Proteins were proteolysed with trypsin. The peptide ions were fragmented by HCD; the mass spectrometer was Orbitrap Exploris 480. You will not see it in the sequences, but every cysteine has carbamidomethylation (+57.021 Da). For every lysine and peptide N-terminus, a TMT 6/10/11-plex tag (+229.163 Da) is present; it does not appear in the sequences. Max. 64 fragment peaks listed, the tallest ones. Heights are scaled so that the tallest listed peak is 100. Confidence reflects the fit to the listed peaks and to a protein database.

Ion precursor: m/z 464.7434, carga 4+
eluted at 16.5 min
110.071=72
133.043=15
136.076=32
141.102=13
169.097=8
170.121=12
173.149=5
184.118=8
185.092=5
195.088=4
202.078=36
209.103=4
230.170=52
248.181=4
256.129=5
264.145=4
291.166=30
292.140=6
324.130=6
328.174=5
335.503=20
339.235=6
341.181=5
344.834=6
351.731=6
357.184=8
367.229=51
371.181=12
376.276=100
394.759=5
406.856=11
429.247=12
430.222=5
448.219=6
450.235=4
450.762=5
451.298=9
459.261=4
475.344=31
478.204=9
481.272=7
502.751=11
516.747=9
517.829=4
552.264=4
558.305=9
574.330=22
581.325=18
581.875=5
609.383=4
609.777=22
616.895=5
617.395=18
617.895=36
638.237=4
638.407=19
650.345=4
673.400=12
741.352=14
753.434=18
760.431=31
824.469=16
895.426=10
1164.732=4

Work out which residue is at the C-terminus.
K = lysine.

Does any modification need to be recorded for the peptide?
No modification to report.

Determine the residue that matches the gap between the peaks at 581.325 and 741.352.
The interval measures 160.027 and matches cysteine (C) with carbamidomethylation, residue mass 160.031.

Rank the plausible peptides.
HVDCPGHADYVK
ID confidence: confident

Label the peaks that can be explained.
  376.276 y1
  110.071 imm(H)
  230.170 tag ion
  367.229 b1
  136.076 imm(Y)
  475.344 y2
  291.166 b3++
  609.777 b9++
  638.407 y3
  581.325 b3
  753.434 y4
  824.469 y5
  133.043 imm(C(cam))
  741.352 b4
  371.181 b4++
  406.856 b9+++
  895.426 b6
  478.204 internal-PGHAD
  516.747 b7++
  558.305 y8++
  184.118 b1++
  481.272 y6++
  292.140 internal-PGH
  339.235 a1
  344.834 b7+++
  448.219 b6++
  324.130 internal-HAD
  552.264 b8++
  209.103 internal-HA
  195.088 internal-GH

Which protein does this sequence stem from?
Elongation factor Tu (tuf, A0A1Z3W546, Chryseobacterium indologenes), residues 79 to 90 (other genes whose proteins hold it: 1).